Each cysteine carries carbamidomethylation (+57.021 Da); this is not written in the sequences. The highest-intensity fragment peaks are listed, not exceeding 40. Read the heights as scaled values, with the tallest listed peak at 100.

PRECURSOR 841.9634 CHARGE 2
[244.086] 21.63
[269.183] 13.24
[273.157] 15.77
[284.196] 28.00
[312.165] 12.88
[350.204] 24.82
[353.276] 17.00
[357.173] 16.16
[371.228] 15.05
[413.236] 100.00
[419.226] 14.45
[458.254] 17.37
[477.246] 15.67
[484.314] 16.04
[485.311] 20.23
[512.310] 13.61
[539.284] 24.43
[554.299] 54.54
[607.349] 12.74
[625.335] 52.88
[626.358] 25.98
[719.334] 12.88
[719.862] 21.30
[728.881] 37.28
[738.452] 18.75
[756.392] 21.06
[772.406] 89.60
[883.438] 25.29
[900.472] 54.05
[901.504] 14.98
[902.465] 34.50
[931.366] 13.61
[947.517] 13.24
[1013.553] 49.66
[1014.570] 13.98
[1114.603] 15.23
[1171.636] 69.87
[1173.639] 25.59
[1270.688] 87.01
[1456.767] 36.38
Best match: LLGEVGTLQFAELHR [0.99]
PTMs: none; Share of listed intensity explained: 65%; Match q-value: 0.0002; Species: Homo sapiens
Assigned peaks:
  413.236 b4
  772.406 y6
  1270.688 y11
  1171.636 y10
  554.299 y4
  900.472 y7
  625.335 y5
  1013.553 y8
  728.881 y13++
  1456.767 y13
  284.196 b3
  883.438 y7-NH3
  719.862 y13-H2O++
  484.314 a5
  1114.603 y9
  371.228 internal-VGTL
  512.310 b5

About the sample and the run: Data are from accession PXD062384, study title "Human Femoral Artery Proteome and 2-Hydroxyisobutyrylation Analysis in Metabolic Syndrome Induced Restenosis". Sample species: Homo sapiens. The digesting enzyme was trypsin. The mass spectrometer used for acquisition was timsTOF Pro. These are deconvoluted peaks, so an ion of higher charge, the precursor included, can appear at its 1+ m/z.